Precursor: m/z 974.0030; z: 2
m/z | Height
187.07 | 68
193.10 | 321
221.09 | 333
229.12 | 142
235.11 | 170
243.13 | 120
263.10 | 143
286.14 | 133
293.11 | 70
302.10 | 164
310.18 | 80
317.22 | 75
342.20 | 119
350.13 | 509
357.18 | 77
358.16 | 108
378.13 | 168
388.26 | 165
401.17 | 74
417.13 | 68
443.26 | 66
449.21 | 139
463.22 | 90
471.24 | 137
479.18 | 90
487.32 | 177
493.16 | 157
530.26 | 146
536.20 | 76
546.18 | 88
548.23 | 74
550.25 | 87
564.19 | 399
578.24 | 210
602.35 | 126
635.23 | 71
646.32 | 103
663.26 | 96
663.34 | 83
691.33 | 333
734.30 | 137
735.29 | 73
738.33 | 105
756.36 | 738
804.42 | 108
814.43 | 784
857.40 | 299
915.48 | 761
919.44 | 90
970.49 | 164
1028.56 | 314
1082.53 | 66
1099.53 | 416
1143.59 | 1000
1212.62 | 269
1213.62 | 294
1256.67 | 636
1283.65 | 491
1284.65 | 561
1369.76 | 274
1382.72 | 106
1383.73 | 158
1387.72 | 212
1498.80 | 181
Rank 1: GYEVELIDITPDDVAGIK
Estimated probability: 99%
Other possibilities: nothing close
Modified residues: none; Formula: C87H139N19O31; Theoretical neutral mass: 1945.9884 Da; Share of listed intensity explained: 57%; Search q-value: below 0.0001; Protein: Peptide chain release factor 2 (prfB, O67695); Position in protein: 158-175
Fragment annotation:
317.22: y3
388.26: y4
487.32: y5
602.35: y6
814.43: y8
915.48: y9
1028.56: y10
1143.59: y11
1256.67: y12
1369.76: y13
1498.80: y14
221.09: b2
350.13: b3
578.24: b5
691.33: b6
804.42: b7
919.44: b8
1212.62: b11-H2O
193.10: a2
550.25: a5
663.34: a6
229.12: internal EV
243.13: internal EL
286.14: internal DVA
293.11: internal YE
342.20: internal VEL
358.16: internal EVE
401.17: internal DDVA
471.24: internal EVEL
1213.62: b11-H2O isotope

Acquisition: In terms of species, the sample is from Aquifex aeolicus. The sample: strain: VF5; material: cells; medium: SME mineral medium with thiosulfate under H2/CO2; time: late exponential phase; extract: total protein extract (5% SDS), S-Trap digestion. The proteins were cleaved with trypsin. Fragmentation by HCD; spectra measured on Q Exactive.